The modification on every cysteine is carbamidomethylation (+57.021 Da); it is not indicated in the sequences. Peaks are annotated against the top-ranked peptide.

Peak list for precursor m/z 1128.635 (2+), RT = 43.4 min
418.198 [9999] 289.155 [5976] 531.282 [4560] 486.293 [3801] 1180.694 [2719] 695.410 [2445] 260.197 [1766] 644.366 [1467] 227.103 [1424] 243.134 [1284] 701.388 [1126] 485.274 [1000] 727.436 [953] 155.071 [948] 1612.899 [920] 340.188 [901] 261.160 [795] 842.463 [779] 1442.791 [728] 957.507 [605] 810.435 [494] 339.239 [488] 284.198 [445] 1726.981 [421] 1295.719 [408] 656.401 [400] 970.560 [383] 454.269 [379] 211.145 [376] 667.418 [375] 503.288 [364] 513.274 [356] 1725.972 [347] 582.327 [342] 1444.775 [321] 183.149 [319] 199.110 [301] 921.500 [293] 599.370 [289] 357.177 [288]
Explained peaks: 183.149 is internal PL-CO | 199.110 is internal PE-CO | 211.145 is internal PL | 227.103 is internal PE | 243.134 is internal LE | 260.197 is y2 | 261.160 is a2 | 284.198 is internal ILG | 289.155 is b2 | 339.239 is internal PLK | 340.188 is internal LPE | 357.177 is internal DAGL | 418.198 is b3 | 454.269 is internal DPLK | 486.293 is y4 | 503.288 is a4 | 513.274 is b4-H2O | 531.282 is b4 | 582.327 is internal PLKDAG | 644.366 is b5 | 656.401 is y6 | 701.388 is b6 | 727.436 is y7 | 842.463 is y8 | 970.560 is y9 | 1180.694 is y11 | 1295.719 is y12 | 1442.791 is y13 | 1612.899 is y15 | 1725.972 is y16 | 1726.981 is y16 isotope
Putative peptide: (fo)-FLEILGIFDPLKDAGLPELK (highly likely, 90%)
Formula: C108H170N22O30
Share of listed intensity explained: 87%
Cleavages seen: 14 of 19
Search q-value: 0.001
Protein: Small ribosomal subunit protein bS16 (rpsP, A0A0K2GGK0)
Measured neutral mass: 2255.255 Da

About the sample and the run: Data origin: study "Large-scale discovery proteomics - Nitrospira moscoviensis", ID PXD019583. Sample origin: Nitrospira moscoviensis. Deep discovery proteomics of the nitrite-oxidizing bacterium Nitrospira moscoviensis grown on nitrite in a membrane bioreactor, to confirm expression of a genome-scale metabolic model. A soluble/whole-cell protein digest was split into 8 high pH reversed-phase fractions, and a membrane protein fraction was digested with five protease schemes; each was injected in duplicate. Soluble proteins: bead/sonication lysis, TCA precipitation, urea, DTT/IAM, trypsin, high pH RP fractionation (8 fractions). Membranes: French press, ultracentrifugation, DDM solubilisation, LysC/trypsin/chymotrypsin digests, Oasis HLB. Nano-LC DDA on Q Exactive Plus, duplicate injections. The sample: strain: M-1; genome: NZ_CP011801.1; material: cells; medium: NOB mineral salts medium with nitrite; setting: membrane bioreactor, steady state; extract: membrane protein fraction (DDM solubilised). The peptides result from digestion with trypsin.